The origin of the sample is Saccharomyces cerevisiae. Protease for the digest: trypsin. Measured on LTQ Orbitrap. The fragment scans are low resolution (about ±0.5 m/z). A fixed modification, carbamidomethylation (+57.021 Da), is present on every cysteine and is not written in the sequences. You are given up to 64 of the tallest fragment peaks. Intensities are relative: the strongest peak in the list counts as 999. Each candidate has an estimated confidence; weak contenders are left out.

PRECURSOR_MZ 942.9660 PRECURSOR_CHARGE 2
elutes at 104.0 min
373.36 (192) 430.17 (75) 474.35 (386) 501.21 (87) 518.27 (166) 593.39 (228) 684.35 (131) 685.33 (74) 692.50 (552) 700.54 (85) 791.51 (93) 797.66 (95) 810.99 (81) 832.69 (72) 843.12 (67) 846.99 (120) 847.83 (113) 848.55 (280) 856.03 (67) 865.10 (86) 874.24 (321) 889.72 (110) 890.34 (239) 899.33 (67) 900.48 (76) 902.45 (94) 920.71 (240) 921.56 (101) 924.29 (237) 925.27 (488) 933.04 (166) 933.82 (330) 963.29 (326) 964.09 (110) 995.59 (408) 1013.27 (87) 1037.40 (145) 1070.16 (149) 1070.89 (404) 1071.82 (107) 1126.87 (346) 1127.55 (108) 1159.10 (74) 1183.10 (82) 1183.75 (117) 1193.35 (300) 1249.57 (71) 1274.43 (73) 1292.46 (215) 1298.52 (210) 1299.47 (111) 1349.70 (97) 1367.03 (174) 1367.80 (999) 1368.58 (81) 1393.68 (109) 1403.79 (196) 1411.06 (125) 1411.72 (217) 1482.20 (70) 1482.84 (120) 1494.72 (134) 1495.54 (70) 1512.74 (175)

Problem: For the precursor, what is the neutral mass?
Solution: 1883.917 Da, the result of (m/z minus 1.00728) times 2.

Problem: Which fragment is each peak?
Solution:
y5 593.39
y6 +V 692.50
y7 +V 791.51
y8 +G 848.55
y9 +F 995.59
y10 +M 1126.87
y11 +G 1183.75
y13 +PS 1367.80
y14 +D 1482.84
b4 518.27
b8 890.34
b9 +F 1037.40
b12 +GVV 1292.46
b4-NH3 501.21
b12-H2O 1274.43
b6-H2O or y13++ 684.35
precursor-H2O++ 933.82

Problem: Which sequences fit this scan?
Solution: WSEDPSGMFGVVLTPTR(+6.02), 99%

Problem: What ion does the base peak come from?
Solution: The signal at m/z 1367.80 is annotated y13: the last 13 residues (PSGMFGVVLTPTR), charge 1+.

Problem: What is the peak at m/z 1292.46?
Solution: Peak m/z 1292.46 -> b12: the first 12 residues (WSEDPSGMFGVV), charge 1+.